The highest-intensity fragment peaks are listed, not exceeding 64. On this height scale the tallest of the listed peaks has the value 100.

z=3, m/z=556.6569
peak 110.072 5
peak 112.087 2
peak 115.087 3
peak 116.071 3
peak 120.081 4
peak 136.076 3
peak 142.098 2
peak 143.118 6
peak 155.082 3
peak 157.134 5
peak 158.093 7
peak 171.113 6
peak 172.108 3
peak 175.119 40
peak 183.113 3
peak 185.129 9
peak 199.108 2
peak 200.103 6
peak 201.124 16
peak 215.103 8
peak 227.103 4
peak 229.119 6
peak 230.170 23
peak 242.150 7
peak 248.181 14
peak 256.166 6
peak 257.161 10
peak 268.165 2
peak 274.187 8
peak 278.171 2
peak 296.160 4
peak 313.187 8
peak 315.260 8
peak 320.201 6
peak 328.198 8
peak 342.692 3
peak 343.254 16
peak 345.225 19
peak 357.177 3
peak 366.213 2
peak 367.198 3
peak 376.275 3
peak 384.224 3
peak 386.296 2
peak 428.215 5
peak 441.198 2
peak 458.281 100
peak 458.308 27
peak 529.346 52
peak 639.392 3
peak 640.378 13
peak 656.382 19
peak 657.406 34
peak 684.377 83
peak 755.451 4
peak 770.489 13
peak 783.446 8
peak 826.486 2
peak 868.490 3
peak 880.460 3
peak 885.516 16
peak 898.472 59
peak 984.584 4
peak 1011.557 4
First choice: [+229.1629]-LDPEVDLQAIAVR
Posterior probability: 0.99
Modified residues: a TMT 6/10/11-plex tag on the N-terminus
Calculated mass: 1666.9457 Da
Precursor mass error: +1.9 ppm
Matched intensity: 91%
Bonds covered: 11 of 12
Precursor neutral mass: 1666.949 Da
Matched peaks: 112.087 (immonium R-NH3); 143.118 (int AV-CO); 157.134 (int AI-CO); 158.093 (y1-NH3); 171.113 (int AV); 172.108 (int QA-CO); 175.119 (y1); 185.129 (int AI); 199.108 (int PE-CO); 200.103 (int QA); 201.124 (int EV-CO); 215.103 (int VD); 227.103 (int PE); 229.119 (int EV); 230.170 (tag ion); 242.150 (int LQ); 256.166 (int AIA); 257.161 (y2-NH3); 274.187 (y2); 313.187 (int LQA); 315.260 (a1); 328.198 (y3-NH3); 343.254 (b1); 345.225 (y3); 357.177 (int DLQ); 384.224 (int QAIA); 428.215 (int DLQA); 441.198 (int DPEV); 458.281 (b2); 458.308 (y4); 529.346 (y5); 640.378 (y6-NH3); 656.382 (a4); 657.406 (y6); 684.377 (b4); 755.451 (a5); 770.489 (y7); 783.446 (b5); 868.490 (y8-NH3); 880.460 (b6-H2O); 885.516 (y8); 898.472 (b6); 984.584 (y9); 1011.557 (b7)

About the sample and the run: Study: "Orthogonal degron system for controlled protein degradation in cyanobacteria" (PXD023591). Source species: Synechococcus elongatus PCC 7942 = FACHB-805. Conditions of this sample: strain: PCC 7942; method: TMT labelling, nanoLC-MS/MS Q Exactive HF-X, HCD DDA; mixed conditions: uninduced, 2 h induced, 4 h induced degron system (3 replicates each). Digestion: trypsin.